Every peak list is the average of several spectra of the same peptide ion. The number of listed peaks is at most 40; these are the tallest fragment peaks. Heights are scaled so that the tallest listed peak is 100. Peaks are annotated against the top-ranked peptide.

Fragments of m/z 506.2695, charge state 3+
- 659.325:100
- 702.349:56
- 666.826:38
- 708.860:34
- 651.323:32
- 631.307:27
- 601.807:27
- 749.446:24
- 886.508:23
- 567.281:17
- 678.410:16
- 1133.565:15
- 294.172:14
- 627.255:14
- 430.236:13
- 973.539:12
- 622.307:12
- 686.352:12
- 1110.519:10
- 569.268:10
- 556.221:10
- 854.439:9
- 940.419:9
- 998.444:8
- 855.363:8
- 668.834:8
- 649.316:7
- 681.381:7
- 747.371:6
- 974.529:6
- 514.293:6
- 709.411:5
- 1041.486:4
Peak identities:
294.172 → y2
678.410 → y6
749.446 → y7
886.508 → y8
973.539 → y9
1133.565 → y10
567.281 → y10^2
631.307 → y11^2
666.826 → y12^2
702.349 → y13^2
940.419 → b9
1110.519 → b11
622.307 → y11-18^2
974.529 → y9 13C
Candidate: IAAQC[Carbamidomethyl]SHATLGLFK
Estimated probability: 99%
Close rivals: none found
PTMs: carbamidomethylation on C5
Calculated monoisotopic mass: 1515.7868 Da
Matched intensity: 47%
Backbone bonds with an ion: 11 of 13

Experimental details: Source species: Zea mays. Note that fragmentation was by CID.